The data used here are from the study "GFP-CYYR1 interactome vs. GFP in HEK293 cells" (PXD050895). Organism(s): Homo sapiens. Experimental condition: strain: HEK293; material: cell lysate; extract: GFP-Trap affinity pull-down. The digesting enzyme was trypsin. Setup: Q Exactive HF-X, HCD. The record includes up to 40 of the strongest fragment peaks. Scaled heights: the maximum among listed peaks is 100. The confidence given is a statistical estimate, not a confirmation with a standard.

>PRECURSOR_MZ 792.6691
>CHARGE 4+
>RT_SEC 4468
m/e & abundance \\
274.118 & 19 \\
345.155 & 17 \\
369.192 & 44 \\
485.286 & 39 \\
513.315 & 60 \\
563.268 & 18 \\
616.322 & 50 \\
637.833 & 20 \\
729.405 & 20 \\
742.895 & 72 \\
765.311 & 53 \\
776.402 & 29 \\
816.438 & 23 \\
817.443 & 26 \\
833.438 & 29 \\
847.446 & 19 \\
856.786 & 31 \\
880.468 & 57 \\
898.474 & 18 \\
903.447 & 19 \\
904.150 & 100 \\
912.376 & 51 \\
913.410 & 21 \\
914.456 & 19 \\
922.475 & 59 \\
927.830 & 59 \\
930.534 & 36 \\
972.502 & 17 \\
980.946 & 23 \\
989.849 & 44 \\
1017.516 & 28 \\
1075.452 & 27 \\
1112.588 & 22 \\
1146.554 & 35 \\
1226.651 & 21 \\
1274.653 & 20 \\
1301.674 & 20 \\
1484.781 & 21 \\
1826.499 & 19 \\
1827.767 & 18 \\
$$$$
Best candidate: LSWAAAAGRLDLVGSSQPIKESNSLCPAGIR
Reliability: very high
Alternatives: -
Mods: none | Chemical formula: C137H227N41O43S | Monoisotopic mass: 3166.6557 Da | Cleavages seen: 15 of 30 | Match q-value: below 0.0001 | Species: Homo sapiens
Peak assignments: 274.118: internal-SW, 345.155: internal-SWA, 369.192: b3-H2O, 513.315: y5, 616.322: y6, 637.833: y12 2+, 729.405: y7, 742.895: y14 2+, 816.438: y8, 833.438: b17-H2O 2+, 856.786: y25 3+, 880.468: y26 3+, 904.150: y27 3+, 922.475: y18 2+, 927.830: y28 3+, 989.849: y29 3+, 1017.516: y10, 1112.588: b11, 1146.554: y11, 1274.653: y12, 1484.781: y14